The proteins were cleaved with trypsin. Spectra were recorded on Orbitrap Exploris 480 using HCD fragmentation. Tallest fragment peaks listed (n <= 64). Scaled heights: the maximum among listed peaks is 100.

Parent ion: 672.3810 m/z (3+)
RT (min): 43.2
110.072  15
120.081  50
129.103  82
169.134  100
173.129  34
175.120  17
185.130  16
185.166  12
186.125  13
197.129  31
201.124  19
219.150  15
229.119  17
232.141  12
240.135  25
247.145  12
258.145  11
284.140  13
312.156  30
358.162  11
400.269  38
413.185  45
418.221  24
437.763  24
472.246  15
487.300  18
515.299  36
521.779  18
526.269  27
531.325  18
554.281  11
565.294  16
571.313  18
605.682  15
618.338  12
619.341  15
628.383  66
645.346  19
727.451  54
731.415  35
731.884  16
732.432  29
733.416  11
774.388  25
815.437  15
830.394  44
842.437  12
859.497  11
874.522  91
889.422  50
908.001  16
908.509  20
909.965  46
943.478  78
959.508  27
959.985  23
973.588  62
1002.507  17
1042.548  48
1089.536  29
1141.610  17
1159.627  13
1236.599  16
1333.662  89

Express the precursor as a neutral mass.
The neutral mass is 2014.121 Da, from (m/z − 1.00728) × 3.

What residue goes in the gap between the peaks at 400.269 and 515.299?
The spacing comes out at 115.030. That corresponds to aspartate (D), residue mass 115.027.

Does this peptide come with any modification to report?
No, there is none to report.

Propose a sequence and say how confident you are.
SLGKDVDDLVVFVLDKPR
Posterior probability: 99%

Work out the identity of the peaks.
874.522 = y7; 943.478 = b9; 628.383 = y5; 973.588 = y8; 727.451 = y6; 120.081 = immonium F; 1042.548 = b10; 830.394 = b8; 400.269 = y3; 515.299 = y4; 173.129 = a2; 240.135 = b3-H2O; 437.763 = y7(2+); 908.509 = y16(2+) isotope; 201.124 = b2; 571.313 = b11(2+); 521.779 = b10(2+); 487.300 = y8(2+); 1141.610 = b11; 175.120 = y1; 229.119 = internal-DL; 908.001 = y16(2+); 472.246 = b9(2+); 219.150 = internal-VF-CO; 186.125 = internal-GK; 247.145 = internal-VF; 258.145 = b3

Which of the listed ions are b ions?
b2, b3, b8, b9, b10 and b11.

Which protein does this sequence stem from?
Fructose-1,6-bisphosphatase (glpX, Q72BU5, Nitratidesulfovibrio vulgaris), residues 153 to 170.

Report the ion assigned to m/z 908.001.
That peak, m/z 908.001, is y16(2+): the last 16 residues (GKDVDDLVVFVLDKPR), charge 2+.